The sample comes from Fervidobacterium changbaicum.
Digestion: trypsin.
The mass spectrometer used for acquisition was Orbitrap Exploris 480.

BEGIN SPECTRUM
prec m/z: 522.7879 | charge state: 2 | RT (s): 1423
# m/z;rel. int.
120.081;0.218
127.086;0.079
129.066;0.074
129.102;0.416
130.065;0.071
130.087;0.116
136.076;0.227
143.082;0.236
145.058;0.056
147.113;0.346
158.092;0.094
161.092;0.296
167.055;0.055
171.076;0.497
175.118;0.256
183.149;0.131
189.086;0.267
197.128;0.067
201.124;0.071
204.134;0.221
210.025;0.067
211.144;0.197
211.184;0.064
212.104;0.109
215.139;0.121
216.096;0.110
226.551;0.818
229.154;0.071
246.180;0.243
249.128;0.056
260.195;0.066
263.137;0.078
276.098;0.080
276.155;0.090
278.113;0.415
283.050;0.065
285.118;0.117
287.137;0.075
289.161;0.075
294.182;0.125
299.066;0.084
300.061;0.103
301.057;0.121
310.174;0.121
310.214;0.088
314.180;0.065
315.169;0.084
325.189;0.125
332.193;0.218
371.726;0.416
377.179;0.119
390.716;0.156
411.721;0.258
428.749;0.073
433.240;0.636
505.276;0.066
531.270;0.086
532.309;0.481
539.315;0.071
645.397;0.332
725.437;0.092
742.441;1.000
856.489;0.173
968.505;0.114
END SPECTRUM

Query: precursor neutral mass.
1043.561 Da, found by subtracting 1.00728 from the m/z and multiplying the difference by 2.

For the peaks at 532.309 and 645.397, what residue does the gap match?
The two peaks differ by 113.088; this matches leucine or isoleucine (L/I), residue mass 113.084.

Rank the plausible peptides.
STNPLVTQGK, probability 99%

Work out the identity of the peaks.
m/z 742.441: y7
m/z 433.240: y4
m/z 171.076: b2-H2O
m/z 532.309: y5
m/z 129.102: y1-H2O
m/z 371.726: y7++
m/z 147.113: y1
m/z 645.397: y6
m/z 161.092: a2
m/z 189.086: b2
m/z 204.134: y2
m/z 332.193: y3
m/z 211.144: int. PL
m/z 856.489: y8
m/z 183.149: int. PL-CO
m/z 325.189: int. NPL
m/z 285.118: b3-H2O
m/z 130.087: y1-NH3
m/z 216.096: int. TN
m/z 212.104: int. NP
m/z 310.214: int. PLV
m/z 315.169: y3-NH3
m/z 287.137: int. TQG
m/z 428.749: y8++
m/z 539.315: int. PLVTQ
m/z 201.124: int. VT
m/z 314.180: y3-H2O

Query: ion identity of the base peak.
m/z 742.441 = y7; the last 7 residues (PLVTQGK), charge 1+.

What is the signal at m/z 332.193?
m/z 332.193, ion y3, the last 3 residues (QGK), charge 1+.

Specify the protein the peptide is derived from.
Branched-chain amino acid ABC transporter substrate-binding protein (CBS1_05025, A0ABX5QS27), residues 119 to 128; it is shared, with other genes numbering 2.